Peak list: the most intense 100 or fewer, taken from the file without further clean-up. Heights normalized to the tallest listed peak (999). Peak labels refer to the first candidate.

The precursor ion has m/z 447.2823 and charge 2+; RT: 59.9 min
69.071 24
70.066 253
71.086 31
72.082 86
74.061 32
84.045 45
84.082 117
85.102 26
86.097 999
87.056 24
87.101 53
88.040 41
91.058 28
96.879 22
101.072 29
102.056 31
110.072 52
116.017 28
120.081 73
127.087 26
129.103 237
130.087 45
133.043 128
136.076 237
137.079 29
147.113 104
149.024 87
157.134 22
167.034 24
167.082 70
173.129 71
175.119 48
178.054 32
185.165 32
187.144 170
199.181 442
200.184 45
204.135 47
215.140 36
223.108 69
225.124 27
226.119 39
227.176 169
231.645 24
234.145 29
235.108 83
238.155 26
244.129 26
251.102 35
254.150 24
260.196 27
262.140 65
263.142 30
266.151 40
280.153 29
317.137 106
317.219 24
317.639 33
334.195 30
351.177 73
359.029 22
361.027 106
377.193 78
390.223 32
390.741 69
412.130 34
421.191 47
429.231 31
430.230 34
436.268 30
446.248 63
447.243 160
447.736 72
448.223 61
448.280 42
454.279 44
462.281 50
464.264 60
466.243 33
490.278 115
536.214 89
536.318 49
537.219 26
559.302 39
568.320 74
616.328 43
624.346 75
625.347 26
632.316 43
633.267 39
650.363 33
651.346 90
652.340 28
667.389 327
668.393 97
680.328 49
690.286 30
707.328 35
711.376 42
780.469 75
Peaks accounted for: 72.082 immonium V, 84.082 immonium K-NH3, 86.097 immonium L/I, 87.056 immonium N, 87.101 immonium L/I M+1, 110.072 immonium H, 129.103 y1-H2O, 130.087 y1-NH3, 147.113 y1, 199.181 a2, 200.184 a2 M+1, 204.135 y2, 227.176 b2, 317.219 y3, 334.195 y6^2+, 351.177 int(VNH), 390.741 y7^2+, 436.268 y4-H2O, 454.279 y4, 464.264 int(IVNH), 568.320 y5, 650.363 y6-NH3, 667.389 y6, 668.393 y6 M+1, 780.469 y7
Call: IIVNHLGK
How sure: confident
PTMs: none | Molecular formula: C41H72N12O10 | Mass error: +0.7 ppm | Matched intensity: 45% | Bond coverage: 7 of 7 | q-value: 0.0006 | Precursor neutral mass: 892.550 Da

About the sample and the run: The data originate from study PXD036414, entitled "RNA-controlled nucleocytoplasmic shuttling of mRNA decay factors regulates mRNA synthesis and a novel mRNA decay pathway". The sample was obtained from Saccharomyces cerevisiae. Sample conditions: treatment: anti-FLAG pull-down (bait Xrn1-FLAG); extract: SDS-PAGE in-gel tryptic digest. enzyme=trypsin. How were the spectra acquired? On Q Exactive, using HCD.